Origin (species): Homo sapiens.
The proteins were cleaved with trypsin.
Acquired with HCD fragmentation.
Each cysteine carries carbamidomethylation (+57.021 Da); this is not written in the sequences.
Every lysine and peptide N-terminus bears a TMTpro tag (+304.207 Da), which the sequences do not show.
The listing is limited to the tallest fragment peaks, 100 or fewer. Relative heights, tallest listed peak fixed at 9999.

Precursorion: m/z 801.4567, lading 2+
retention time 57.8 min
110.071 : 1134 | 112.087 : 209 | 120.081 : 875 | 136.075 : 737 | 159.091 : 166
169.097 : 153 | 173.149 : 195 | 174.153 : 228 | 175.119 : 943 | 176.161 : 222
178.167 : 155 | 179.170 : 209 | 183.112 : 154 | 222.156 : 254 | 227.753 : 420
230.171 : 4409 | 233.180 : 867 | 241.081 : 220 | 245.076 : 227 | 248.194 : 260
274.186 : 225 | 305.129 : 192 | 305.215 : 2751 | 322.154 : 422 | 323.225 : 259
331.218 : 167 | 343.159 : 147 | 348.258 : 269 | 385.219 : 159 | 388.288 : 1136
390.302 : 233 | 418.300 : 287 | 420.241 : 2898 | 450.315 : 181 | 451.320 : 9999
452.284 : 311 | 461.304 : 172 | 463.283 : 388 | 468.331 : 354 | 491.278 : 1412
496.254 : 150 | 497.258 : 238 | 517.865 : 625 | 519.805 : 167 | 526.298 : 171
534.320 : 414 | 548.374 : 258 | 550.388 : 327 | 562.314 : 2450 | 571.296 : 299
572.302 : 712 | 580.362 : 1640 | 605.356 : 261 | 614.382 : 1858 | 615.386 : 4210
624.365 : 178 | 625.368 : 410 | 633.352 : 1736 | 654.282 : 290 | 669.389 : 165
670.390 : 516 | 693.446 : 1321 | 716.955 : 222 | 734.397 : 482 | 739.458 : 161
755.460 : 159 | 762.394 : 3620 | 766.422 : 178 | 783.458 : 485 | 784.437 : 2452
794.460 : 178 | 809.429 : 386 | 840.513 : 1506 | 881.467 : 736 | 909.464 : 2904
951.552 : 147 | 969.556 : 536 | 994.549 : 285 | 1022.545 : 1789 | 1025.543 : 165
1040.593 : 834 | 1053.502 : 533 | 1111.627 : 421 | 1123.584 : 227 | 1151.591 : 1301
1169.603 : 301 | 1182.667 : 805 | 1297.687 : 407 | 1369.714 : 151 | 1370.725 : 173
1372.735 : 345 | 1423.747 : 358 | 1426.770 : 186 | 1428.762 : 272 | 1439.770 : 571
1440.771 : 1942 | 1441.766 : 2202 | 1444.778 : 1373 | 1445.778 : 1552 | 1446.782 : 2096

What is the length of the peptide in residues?
9 residues long.

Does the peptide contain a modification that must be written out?
No.

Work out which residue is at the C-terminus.
The residue is lysine (K).

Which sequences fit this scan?
DAAAEFLEK
Certainty: 0.99

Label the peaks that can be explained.
  451.320 y1
  762.394 b5
  909.464 b6
  420.241 b1
  305.215 intact tag
  562.314 b3
  1022.545 b7
  633.352 b4
  580.362 y2
  840.513 y4
  491.278 b2
  693.446 y3
  1151.591 b8
  120.081 Imm-F
  1040.593 y6
  1182.667 y8
  881.467 a6
  969.556 y5
  734.397 a5
  1111.627 y7
  534.320 a3
  463.283 a2
  994.549 a7
  605.356 a4
  951.552 y5-18
  343.159 int AAAE

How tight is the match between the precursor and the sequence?
The m/z calculates to 801.4552, so the error is +1.9 ppm.

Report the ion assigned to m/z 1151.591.
That's b8 at m/z 1151.591, in other words the first 8 residues (DAAAEFLE), charge 1+.

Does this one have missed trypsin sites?
None present.